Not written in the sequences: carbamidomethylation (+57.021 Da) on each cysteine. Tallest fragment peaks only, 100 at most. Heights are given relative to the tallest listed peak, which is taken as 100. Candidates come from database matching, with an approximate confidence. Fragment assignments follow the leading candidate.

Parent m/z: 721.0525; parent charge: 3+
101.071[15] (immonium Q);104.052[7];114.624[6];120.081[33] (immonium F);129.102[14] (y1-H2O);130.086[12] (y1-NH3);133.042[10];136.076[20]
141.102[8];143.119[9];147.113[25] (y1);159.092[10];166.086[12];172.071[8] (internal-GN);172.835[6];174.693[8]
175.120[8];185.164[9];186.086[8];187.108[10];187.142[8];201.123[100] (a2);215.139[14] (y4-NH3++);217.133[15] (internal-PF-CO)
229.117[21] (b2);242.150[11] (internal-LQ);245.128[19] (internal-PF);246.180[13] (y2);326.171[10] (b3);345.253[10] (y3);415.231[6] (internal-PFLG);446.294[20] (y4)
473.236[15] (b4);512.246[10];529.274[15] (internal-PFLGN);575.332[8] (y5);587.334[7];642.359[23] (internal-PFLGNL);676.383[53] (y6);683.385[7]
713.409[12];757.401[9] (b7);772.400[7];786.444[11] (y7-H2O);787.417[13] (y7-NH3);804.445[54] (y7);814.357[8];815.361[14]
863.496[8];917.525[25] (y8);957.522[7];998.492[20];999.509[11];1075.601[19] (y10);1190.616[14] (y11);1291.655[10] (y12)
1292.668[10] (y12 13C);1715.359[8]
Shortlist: {"DLPFLGNLTDGTLQTETVVK": "very strong, 99%"}
Mods: none
Molecular formula: C96H157N23O33
Mass error: +2.0 ppm
Cleavages seen: 15 of 19
Residues the ladder does not order: D1-L2, L5-N7, G11-T12

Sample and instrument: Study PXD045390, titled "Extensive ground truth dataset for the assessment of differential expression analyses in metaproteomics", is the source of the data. Protease used: trypsin. Measured on Orbitrap Exploris 480 (HCD).